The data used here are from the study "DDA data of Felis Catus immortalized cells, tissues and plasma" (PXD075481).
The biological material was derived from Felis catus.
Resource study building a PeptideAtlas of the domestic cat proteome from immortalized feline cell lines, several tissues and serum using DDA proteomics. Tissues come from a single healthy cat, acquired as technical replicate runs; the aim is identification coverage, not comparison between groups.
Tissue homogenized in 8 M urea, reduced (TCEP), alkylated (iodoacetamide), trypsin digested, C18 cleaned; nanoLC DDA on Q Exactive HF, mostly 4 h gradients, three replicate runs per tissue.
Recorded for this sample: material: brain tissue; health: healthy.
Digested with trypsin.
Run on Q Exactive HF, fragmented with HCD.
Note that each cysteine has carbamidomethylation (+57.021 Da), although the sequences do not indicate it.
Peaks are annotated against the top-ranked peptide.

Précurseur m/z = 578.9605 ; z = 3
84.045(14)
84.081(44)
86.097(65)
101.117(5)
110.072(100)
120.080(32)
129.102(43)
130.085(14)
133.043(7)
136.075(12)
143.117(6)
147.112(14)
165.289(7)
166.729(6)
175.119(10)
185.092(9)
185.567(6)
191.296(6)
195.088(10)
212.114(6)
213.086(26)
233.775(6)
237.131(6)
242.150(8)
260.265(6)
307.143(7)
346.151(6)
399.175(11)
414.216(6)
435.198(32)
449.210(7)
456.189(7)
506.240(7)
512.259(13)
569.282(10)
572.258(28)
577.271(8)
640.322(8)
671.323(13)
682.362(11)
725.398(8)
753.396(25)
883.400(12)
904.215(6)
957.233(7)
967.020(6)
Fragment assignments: 147.11 y1, 307.14 y2, 435.20 y4, 572.26 y5, 671.32 y6, 883.40 y8, 399.18 b4, 512.26 b5, 569.28 b6, 682.36 b7, 753.40 b8, 129.10 y1-H2O, 130.09 y1-NH3, 185.09 internal-PD-CO, 195.09 internal-GH, 213.09 internal-PD, 237.13 internal-VH, 242.15 internal-GIA, 449.21 internal-PDVH, 577.27 internal-PDVHGA, 84.08 immonium K-NH3, 86.10 immonium L/I, 110.07 immonium H, 120.08 immonium F, 133.04 immonium C(cam)
Best match: GFGHIGIAVPDVHGACK
Certainty: 99%
Other possibilities: nothing close
Theoretical neutral mass: 1733.8672 Da
Precursor error: -4.3 ppm
Matched intensity: 78%
Cleavages seen: 11 of 16
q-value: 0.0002
Neutral mass: 1733.860 Da